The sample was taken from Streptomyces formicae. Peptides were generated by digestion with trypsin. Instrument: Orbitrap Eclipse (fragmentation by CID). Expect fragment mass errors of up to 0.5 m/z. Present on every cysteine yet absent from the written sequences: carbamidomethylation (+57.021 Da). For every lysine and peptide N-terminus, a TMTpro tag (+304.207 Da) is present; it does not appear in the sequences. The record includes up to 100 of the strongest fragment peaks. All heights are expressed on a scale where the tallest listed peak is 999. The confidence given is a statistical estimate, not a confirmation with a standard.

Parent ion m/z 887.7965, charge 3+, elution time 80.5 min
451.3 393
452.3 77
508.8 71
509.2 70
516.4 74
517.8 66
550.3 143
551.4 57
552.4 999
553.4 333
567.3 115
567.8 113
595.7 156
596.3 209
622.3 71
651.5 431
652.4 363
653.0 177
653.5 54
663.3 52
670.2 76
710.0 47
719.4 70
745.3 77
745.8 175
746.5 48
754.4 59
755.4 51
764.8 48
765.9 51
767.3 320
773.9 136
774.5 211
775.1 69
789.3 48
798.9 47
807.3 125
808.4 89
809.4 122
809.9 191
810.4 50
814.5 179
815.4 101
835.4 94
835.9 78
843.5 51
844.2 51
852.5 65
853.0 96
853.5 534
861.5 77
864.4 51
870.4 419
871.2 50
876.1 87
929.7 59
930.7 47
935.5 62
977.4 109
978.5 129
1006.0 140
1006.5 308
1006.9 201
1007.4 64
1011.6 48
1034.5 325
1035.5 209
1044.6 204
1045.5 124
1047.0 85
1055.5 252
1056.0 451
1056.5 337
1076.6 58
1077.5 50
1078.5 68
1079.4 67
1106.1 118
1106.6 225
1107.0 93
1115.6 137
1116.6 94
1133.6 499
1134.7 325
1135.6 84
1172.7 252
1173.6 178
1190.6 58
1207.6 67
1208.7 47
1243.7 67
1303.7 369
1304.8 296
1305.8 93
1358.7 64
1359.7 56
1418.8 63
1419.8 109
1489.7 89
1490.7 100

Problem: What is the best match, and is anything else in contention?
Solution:
1. ADEVDTVVGLDAGADDYVTK, 0.99

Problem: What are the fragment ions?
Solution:
y2 552.4
b8 1133.6
b18++ 1056.0
y3 651.5
y1 451.3
b10 1303.7
y2 13C 553.4
b8 13C 1134.7
b7 1034.5
b17++ 1006.5
b10 13C 1304.8
y8 1172.7
b7 13C 1035.5
y6 1044.6
b14++ 809.9
y4 or y13++ 814.5
y8 13C 1173.6
y7 1115.6
b13++ 773.9
y6 13C 1045.5
b19++ 1106.1
b12 13C 1490.7
y7 13C 1116.6
b12 1489.7
y1 13C 452.3
y9++ 622.3
b4 719.4
y9 1243.7
y10 1358.7
b11 1418.8
b6 935.5
y5 929.7
b9 1190.6
y10 13C 1359.7
b11++ 710.0

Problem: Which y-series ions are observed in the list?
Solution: y1, y2, y3, y5, y6, y7, y8, y9 and y10.

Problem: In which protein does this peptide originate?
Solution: Response regulator transcription factor (J4032_32340, A0ABY3X0K0), residues 83 to 102 (not unique: other genes encoding it, 1).

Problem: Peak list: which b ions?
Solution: b4, b6, b7, b8, b9, b10, b11, b12, b13, b14, b17, b18 and b19.

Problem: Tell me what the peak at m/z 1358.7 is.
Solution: Ion: y10. m/z: 1358.7. Corresponds to the last 10 residues (DAGADDYVTK), charge 1+.